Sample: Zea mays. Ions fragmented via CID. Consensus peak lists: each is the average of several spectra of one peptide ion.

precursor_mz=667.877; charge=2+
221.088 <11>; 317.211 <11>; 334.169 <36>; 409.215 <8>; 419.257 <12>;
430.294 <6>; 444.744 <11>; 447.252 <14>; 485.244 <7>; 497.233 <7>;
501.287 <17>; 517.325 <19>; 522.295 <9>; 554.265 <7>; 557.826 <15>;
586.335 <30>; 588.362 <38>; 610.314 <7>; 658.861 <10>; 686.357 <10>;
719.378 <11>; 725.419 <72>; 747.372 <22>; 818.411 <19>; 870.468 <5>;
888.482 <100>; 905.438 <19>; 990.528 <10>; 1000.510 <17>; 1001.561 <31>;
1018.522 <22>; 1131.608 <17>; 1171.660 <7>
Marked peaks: {"y3": 317.21, "y4": 430.29, "y5": 517.33, "y6": 588.36, "y7": 725.42, "y8": 888.48, "y8++": 444.74, "y9": 1001.56, "y9++": 501.29, "y10++": 557.83, "y11": 1171.66, "y11++": 586.34, "b2": 221.09, "b3": 334.17, "b4": 447.25, "b5": 610.31, "b6": 747.37, "b7": 818.41, "b8": 905.44, "b9": 1018.52, "b10": 1131.61, "y8-H2O": 870.47, "b9-H2O": 1000.51, "a4": 419.26, "a6": 719.38, "a9": 990.53, "parent-H2O++": 658.86, "internal HASL": 409.22, "internal IYHA": 485.24}
Candidate: YGLIYHASLIGK
Probability correct: 99%
Molecular formula: C64H99N15O16; Monoisotopic mass: 1333.7394 Da; Share of listed intensity explained: 95%; Backbone bonds with an ion: 10 of 11; Order taken from the database: G11-K12